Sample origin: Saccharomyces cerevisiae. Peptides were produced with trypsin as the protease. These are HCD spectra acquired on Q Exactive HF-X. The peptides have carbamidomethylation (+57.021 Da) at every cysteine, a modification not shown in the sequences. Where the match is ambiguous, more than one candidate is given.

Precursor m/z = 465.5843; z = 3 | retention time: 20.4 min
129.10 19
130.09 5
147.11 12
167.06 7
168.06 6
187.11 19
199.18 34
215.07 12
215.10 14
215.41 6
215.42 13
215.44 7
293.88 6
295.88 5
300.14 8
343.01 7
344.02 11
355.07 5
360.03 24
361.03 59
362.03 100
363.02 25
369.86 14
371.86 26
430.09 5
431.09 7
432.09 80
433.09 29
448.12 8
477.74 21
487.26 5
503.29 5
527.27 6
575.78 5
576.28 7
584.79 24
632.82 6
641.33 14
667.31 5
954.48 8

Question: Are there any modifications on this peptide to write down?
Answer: None to report.

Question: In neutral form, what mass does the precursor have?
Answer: The m/z less the proton mass (1.00728), all multiplied by 3, is 1393.731 Da.

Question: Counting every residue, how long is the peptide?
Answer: Residue count: 12.

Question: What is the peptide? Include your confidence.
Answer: IIDVNAEHNNKK 99%

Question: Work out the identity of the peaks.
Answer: 129.10 (y1-H2O), 130.09 (y1-NH3), 147.11 (y1), 199.18 (a2), 477.74 (y8++), 503.29 (y4), 527.27 (y9++), 575.78 (y10-H2O++), 576.28 (y10-NH3++), 584.79 (y10++), 632.82 (y11-NH3++), 641.33 (y11++), 954.48 (y8)

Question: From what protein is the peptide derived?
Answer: Uncharacterized protein YGR130C (YGR130C, P53278), residues 494 to 505.